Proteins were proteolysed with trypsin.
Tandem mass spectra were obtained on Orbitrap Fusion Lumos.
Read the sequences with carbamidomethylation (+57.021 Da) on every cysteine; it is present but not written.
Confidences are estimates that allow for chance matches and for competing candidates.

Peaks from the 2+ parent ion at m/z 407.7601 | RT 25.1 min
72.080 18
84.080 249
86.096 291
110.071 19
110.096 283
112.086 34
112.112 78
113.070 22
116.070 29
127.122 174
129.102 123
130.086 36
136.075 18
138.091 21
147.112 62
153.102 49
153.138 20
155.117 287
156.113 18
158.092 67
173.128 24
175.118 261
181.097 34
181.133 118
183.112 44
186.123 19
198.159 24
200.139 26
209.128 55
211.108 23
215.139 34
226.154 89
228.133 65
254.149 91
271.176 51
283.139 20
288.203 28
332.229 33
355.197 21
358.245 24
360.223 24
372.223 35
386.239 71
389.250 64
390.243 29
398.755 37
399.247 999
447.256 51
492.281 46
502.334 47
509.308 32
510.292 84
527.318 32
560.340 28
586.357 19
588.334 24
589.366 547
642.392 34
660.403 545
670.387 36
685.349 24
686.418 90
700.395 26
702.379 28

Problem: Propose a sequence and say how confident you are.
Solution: [+26.0157]-KASITIR [very likely]

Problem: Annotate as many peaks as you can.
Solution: 399.247 = prec-NH3++; 589.366 = y5; 660.403 = y6; 86.096 = imm(L/I); 155.117 = b1; 175.118 = y1; 84.080 = imm(K-NH3); 127.122 = a1; 226.154 = b2; 510.292 = b5-NH3; 158.092 = y1-NH3; 389.250 = y3; 209.128 = b2-NH3; 271.176 = y2-NH3; 502.334 = y4; 398.755 = prec-H2O++; 372.223 = y3-NH3; 642.392 = y6-H2O; 112.086 = imm(R-NH3); 215.139 = internal IT; 527.318 = b5; 509.308 = b5-H2O; 288.203 = y2; 198.159 = a2